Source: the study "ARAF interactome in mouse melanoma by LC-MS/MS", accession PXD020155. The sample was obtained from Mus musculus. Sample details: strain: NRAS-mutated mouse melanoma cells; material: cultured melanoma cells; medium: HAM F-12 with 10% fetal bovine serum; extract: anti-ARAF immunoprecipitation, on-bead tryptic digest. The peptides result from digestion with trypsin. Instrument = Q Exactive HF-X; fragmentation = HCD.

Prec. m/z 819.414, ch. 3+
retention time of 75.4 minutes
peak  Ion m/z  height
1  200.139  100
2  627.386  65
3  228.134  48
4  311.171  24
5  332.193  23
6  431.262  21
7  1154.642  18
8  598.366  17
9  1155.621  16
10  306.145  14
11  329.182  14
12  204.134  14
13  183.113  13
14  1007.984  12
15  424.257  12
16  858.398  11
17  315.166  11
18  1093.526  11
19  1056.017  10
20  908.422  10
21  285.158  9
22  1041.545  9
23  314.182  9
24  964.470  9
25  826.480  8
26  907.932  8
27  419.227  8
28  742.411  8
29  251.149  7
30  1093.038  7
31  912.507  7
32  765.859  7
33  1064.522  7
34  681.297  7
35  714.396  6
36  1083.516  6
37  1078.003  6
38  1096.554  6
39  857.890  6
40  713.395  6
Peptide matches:
1. NITLSLVANPS(+79.97)HLEAADPVVMGK [speculative]
Neutral mass: 2455.220 Da
Fragment matches:
a2 200.139
y2 204.134
b2 228.134
internal HL 251.149
internal VAN 285.158
b3-H2O 311.171
b3 329.182
b4-H2O 424.257
y14++ 765.859
y16++ 858.398
y17++ 907.932
y18++ 964.470
y19++ 1007.984
y20-NH3++ 1056.017
y20++ 1064.522